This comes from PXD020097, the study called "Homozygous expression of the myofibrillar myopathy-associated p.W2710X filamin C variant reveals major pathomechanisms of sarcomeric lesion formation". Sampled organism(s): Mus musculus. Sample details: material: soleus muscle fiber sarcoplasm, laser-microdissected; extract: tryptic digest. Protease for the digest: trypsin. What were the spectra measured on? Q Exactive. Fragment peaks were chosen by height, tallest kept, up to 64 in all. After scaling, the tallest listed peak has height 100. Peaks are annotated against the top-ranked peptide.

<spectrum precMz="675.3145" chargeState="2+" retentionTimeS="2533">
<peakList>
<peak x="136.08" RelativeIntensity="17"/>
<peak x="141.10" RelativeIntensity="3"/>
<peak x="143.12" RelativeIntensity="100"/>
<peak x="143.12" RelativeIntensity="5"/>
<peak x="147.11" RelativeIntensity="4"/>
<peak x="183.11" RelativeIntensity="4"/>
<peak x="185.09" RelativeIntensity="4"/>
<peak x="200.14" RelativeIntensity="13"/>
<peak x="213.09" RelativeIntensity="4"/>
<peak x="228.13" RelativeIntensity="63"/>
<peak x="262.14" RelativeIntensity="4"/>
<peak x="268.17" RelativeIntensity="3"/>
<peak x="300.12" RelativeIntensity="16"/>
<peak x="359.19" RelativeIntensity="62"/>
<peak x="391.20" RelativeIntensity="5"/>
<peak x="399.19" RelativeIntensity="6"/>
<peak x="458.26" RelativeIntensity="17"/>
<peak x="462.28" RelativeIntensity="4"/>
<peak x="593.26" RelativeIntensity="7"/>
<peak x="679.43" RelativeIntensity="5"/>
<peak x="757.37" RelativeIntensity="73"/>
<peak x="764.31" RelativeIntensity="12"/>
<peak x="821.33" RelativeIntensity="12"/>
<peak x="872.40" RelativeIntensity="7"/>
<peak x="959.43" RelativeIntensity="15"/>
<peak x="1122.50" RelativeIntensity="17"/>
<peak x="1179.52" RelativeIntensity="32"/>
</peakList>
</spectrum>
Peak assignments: Y immonium (136.08) | a1 (143.12) | y1 (147.11) | internal PS (185.09) | a2 (200.14) | internal DP (213.09) | b2 (228.13) | y2 (262.14) | internal SDP (300.12) | y3 (359.19) | b3 (391.20) | internal PSDV (399.19) | y4 (458.26) | b5 (593.26) | y7 (757.37) | y8 (872.40) | y9 (959.43) | y10 (1122.50) | y11 (1179.52)
Leading candidate: (+57.02)-IGYSDPSDVPDK
Conf.: 0.85
Next best: anything else (confidence 0.15)
Calculated mass: 1348.6147 Da; Error: -0.2 ppm; Bonds covered: 9 of 11; Protein: Titin (Ttn, A2ASS6); Residues: 21459-21470; Protein's organism: Mus musculus; Measured neutral mass: 1348.614 Da; Order taken from the database: P6-D8